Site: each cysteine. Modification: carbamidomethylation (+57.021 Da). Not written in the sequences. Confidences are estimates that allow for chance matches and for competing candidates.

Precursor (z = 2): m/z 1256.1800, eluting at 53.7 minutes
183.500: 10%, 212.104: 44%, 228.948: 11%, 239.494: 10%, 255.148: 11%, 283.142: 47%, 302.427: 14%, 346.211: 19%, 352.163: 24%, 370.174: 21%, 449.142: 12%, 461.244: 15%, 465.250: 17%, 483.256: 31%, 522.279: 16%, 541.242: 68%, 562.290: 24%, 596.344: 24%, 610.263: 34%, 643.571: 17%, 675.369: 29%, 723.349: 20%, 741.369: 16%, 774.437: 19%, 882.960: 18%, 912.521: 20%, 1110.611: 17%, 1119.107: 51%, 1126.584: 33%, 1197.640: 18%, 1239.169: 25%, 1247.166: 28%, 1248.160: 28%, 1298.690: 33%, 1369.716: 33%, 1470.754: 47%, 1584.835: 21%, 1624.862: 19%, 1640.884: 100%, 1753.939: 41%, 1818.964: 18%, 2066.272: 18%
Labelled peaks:
- y3 +AQK, 346.211
- y4 +D, 461.244
- y5 +T, 562.290
- y6 +L, 675.369
- y7 +V, 774.437
- y10 +TNH, 1126.584
- y11 +A, 1197.640
- y12 +T, 1298.690
- y13 +A, 1369.716
- y14 +T, 1470.754
- y16 +GL, 1640.884
- y17 +I, 1753.939
- b22^2, 1119.107
- b5-NH3, 541.242
- b7-NH3, 741.369
- b18-H2O, 1818.964
- p-H2O^2, 1247.166
- internal PN, 212.104
- internal PNA, 283.142
- internal PNAS, 370.174
- internal PNASL, 483.256
- internal PNASLI, 596.344
Top candidate: QFPNASLIGLTATATNHVLTDAQK
Certainty: 0.99
Competing matches: none
Modified residues: none; Chemical formula: C110H179N31O36; Calculated monoisotopic mass: 2510.3129 Da; Intensity explained: 68%; Cleavages seen: 13 of 23; Observed mass: 2510.345 Da

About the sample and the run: Proteolysis was carried out with trypsin. Note that the instrument was Q Exactive.